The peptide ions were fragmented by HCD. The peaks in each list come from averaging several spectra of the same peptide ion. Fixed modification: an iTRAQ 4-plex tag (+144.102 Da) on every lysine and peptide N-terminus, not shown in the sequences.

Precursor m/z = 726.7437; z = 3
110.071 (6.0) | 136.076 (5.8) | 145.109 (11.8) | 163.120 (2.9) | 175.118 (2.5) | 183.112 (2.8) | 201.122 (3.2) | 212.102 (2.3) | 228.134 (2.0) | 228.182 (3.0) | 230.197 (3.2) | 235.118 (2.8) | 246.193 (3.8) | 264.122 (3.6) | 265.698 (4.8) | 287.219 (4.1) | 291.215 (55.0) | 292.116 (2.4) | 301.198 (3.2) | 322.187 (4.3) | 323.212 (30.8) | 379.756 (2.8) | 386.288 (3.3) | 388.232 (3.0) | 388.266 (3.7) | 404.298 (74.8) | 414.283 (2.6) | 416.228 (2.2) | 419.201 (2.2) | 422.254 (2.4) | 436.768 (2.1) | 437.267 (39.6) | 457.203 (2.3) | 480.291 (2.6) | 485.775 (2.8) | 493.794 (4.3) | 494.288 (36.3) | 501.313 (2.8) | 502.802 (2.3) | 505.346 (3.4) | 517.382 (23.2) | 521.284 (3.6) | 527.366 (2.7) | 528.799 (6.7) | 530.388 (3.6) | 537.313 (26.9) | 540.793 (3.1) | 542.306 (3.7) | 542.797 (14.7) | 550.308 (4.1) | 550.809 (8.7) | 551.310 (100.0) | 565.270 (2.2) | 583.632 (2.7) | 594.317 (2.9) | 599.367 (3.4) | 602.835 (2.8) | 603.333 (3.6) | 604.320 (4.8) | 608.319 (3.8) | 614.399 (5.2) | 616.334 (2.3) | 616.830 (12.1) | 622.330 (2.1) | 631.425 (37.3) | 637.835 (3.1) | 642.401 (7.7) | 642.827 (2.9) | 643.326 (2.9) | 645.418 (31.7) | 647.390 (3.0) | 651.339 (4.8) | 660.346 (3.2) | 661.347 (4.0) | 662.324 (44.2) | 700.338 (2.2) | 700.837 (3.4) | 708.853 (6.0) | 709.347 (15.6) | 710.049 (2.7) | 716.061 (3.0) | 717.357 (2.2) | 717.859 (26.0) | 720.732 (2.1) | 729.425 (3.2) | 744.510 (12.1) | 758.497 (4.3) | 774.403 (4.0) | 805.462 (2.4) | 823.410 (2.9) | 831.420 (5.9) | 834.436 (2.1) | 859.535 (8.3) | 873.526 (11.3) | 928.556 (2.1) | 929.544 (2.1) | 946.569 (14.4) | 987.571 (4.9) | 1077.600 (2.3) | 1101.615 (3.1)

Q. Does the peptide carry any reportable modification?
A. None.

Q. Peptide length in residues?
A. Residue count: 15.

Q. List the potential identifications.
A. LKDLDNNMSDLNILK
Probability: 99%

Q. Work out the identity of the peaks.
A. y1 +K at 291.215 | y2 +L at 404.298 | y3 +I at 517.382 | y4 +N at 631.425 | y5 +L at 744.510 | y6 +D at 859.535 | y7 +S at 946.569 | y8 +M at 1077.600 | b2 +LK at 530.388 | b2++ at 265.698 | b3 +D at 645.418 | b3++ at 323.212 | b4 +L at 758.497 | b4++ at 379.756 | b5 +D at 873.526 | b5++ at 437.267 | b6 +N at 987.571 | b6++ at 494.288 | b7 +N at 1101.615 | b7++ at 551.310 | b8++ +M at 616.830 | b9++ +S at 660.346 | b10++ +D at 717.859 | b11++ +L at 774.403 | b12++ +N at 831.420 | y2-H2O at 386.288 | y4-NH3 at 614.399 | y7-H2O at 928.556 | y7-NH3 at 929.544 | b6-NH3++ at 485.775 | b7-H2O++ at 542.306 | b7-NH3++ at 542.797 | b8-NH3++ at 608.319 | b9-H2O++ at 651.339 | b10-H2O++ at 708.853 | b10-NH3++ at 709.347 | a1 at 230.197 | precursor-H2O+++ at 720.732 | LN internal at 228.134 | KD internal at 388.232 | LDNN internal at 457.203 | KDL internal at 501.313 | KDLD internal at 616.334 | cleaved tag at 145.109

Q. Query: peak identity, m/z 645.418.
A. Ion: b3. m/z: 645.418. Corresponds to the first 3 residues (LKD), charge 1+.

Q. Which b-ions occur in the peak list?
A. b2, b3, b4, b5, b6, b7, b8, b9, b10, b11 and b12.